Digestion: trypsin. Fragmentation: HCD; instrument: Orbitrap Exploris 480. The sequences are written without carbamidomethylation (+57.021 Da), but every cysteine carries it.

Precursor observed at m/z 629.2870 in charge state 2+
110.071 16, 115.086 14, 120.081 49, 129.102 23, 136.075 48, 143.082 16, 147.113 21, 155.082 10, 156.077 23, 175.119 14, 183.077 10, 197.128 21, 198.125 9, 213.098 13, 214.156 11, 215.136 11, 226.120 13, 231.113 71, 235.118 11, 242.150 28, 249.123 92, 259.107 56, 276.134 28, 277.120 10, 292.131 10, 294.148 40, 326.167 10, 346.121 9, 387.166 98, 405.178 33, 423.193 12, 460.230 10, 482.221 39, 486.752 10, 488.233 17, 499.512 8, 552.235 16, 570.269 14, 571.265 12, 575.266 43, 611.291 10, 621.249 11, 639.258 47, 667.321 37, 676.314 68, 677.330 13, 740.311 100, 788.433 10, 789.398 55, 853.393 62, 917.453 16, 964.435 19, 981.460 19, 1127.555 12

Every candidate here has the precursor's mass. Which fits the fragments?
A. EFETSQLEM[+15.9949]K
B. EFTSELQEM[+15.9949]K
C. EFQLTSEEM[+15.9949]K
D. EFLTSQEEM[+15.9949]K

Best fit: C
Matches (b and y ions) = 6 for A, 6 for B, 11 for C and 7 for D.

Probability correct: 99%
Explained peaks:
y1: 147.113
y2: 294.148
y3: 423.193
y4: 552.235
y5: 639.258
y6: 740.311
y7: 853.393
y8: 981.460
b2: 277.120
b3: 405.178
b8: 964.435
y1-H2O: 129.102
y4-CH4SO: 488.233
y5-CH4SO: 575.266
y5-H2O: 621.249
y6-CH4SO: 676.314
y7-CH4SO: 789.398
y8-H2O(2+): 482.221
b2-H2O: 259.107
b3-H2O: 387.166
a2: 249.123
int QL-CO: 214.156
int QL: 242.150
int FQ: 276.134
immonium F: 120.081